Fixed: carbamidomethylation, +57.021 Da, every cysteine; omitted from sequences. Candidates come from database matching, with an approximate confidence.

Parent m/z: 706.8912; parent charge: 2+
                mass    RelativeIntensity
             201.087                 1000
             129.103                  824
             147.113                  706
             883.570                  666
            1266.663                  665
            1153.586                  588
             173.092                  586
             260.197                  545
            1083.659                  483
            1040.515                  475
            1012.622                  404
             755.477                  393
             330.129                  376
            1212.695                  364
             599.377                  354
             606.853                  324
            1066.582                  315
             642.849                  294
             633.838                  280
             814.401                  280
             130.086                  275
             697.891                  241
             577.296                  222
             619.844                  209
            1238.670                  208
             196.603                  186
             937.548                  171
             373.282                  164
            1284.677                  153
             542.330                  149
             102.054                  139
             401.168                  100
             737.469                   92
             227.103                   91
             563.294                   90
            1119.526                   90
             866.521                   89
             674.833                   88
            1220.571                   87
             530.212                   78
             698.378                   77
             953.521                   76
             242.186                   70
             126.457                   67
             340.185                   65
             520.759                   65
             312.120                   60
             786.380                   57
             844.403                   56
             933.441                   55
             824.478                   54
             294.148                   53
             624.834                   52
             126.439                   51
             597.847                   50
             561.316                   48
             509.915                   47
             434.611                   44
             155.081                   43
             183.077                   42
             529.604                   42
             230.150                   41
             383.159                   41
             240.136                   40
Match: AEEAEKRPEILK (confidence 99%)
Molecular formula: C61H105N17O21 | Bond coverage: 9 of 11 | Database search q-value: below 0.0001 | Protein match: Uncharacterized protein (SMACR_08187, A0A8S8ZLK3) | Precursor neutral mass: 1411.768 Da | Order not shown by the fragments: A1-E2, P8-E9
Annotated peaks:
147.113 → y1
260.197 → y2
373.282 → y3
599.377 → y5
755.477 → y6
883.570 → y7
1012.622 → y8
1083.659 → y9
542.330 → y9++
1212.695 → y10
606.853 → y10++
201.087 → b2
330.129 → b3
401.168 → b4
530.212 → b5
814.401 → b7
520.759 → b9++
1153.586 → b10
577.296 → b10++
1266.663 → b11
633.838 → b11++
129.103 → y1-H2O
130.086 → y1-NH3
242.186 → y2-H2O
737.469 → y6-H2O
597.847 → y10-H2O++
183.077 → b2-H2O
312.120 → b3-H2O
383.159 → b4-H2O
624.834 → b11-H2O++
173.092 → a2
1238.670 → a11
697.891 → parent-H2O++
698.378 → parent-NH3++
227.103 → PE internal
340.185 → PEI internal
102.054 → imm E

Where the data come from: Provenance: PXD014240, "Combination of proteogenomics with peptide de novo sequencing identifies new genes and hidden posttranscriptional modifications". The sample was prepared from Sordaria macrospora. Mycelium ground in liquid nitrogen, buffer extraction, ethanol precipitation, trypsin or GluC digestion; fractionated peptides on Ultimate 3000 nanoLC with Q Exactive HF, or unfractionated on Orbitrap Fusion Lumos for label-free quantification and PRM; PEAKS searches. Sample details: strain: R19027 (wild type); genotype: wild type; genome: PRJNA391581; material: mycelium; time: 7 days; medium: BMM liquid medium; method: trypsin digestion, pH 8. enzyme=trypsin.